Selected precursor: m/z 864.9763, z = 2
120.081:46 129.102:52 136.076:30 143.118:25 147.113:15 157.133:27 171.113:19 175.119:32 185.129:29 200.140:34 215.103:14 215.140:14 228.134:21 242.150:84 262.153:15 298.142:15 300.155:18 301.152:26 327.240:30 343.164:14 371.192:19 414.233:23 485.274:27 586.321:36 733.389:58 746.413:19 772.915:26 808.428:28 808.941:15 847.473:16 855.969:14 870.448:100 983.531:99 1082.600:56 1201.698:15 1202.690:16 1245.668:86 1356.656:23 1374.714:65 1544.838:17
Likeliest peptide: LAGLEYVLHFTALN(-nh3)GK
Match probability: 70%
Neutral mass: 1727.938 Da
Annotated peaks: F immonium at 120.081, y_1-H2O at 129.102, Y immonium at 136.076, internal GL-CO at 143.118, y_1 at 147.113, a_2 at 157.133, internal GL at 171.113, b_2 at 185.129, b_3 at 242.150, internal GLE at 300.155, y_3 at 301.152, internal AGLE at 371.192, y_4 at 414.233, y_5 at 485.274, y_6 at 586.321, y_7 at 733.389, b_7 at 746.413, y_14++ at 772.915, y_15++ at 808.428, parent-H2O++ at 855.969, y_8 at 870.448, y_9 at 983.531, y_10 at 1082.600, y_11 at 1245.668, y_12 at 1374.714

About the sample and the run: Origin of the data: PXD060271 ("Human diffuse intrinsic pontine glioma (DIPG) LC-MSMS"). Sampled organism(s): Homo sapiens. The proteins had been digested by trypsin. The measurements used Q Exactive HF as the mass spectrometer and HCD for fragmentation.